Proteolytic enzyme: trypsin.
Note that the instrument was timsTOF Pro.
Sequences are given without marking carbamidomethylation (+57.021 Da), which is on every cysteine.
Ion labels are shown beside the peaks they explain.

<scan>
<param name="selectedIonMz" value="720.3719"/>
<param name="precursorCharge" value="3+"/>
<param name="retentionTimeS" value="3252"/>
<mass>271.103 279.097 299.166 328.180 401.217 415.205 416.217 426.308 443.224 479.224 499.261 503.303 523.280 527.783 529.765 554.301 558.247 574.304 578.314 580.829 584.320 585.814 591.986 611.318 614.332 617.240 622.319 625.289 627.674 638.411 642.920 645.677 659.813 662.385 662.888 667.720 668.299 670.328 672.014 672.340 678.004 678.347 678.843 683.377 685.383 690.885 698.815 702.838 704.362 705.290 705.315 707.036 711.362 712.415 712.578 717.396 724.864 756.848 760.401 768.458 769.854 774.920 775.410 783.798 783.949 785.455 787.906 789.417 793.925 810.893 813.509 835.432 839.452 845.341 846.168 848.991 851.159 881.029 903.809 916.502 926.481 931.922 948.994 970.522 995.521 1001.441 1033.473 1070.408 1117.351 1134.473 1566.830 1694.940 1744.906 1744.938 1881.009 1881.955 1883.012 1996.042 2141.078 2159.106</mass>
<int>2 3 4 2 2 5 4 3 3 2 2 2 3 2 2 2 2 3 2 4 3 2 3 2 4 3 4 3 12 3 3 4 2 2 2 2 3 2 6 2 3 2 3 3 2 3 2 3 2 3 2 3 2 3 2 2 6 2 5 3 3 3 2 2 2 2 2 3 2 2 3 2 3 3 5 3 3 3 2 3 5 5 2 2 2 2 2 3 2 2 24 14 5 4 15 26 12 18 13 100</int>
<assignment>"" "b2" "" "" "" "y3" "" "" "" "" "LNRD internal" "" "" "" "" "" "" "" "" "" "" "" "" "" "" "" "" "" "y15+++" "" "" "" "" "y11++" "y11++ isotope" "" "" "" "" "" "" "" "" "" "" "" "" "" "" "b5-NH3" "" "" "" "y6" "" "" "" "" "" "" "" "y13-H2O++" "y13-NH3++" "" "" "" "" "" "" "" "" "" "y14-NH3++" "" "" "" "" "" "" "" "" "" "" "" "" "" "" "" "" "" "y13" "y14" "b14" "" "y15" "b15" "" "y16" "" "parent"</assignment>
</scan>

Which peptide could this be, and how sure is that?
YN[Deamidated]WKENLNRDIALLHMK
Reliability: 95%